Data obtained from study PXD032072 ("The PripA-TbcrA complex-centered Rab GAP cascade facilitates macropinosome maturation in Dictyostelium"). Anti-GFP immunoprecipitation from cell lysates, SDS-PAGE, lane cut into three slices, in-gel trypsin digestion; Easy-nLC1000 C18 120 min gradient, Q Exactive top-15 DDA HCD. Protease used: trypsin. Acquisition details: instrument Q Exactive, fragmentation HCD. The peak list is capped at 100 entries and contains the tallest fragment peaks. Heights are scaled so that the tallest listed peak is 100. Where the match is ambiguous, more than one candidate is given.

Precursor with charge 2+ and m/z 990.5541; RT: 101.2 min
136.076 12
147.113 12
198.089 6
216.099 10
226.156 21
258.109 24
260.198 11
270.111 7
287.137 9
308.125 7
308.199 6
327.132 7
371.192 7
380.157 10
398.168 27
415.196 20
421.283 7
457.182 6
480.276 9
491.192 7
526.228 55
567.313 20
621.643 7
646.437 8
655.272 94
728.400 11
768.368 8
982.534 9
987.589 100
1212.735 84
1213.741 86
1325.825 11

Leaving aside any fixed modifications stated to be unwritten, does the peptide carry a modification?
Yes, the peptide bears cyclisation to pyroglutamate on the N-terminus.

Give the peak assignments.
y1 +K	147.11
y2 +L	260.20
y4 +GY	480.28
y5 +S	567.31
y9	987.59
y11 +PK	1212.74
y12 +L	1325.83
b3 +[Gln->pyro-Glu]-QAS	270.11
b4 +Q	398.17
b5 +Q	526.23
b6 +E	655.27
b4-H2O	380.16
int SQ-H2O	198.09
int SQ	216.10
int PK	226.16
int QE	258.11
int ASQ	287.14
int SGY	308.13
int PPI	308.20
int QEL	371.19
int ASQQ	415.20
int PPIL	421.28
imm(Y)	136.08
y11 M+1	1213.74

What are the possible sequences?
[Gln->pyro-Glu]-QASQQELPKPPILSGYLK
ID confidence: very strong

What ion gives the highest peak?
Ion y9 is the peak at m/z 987.589: the last 9 residues (PPILSGYLK), charge 1+.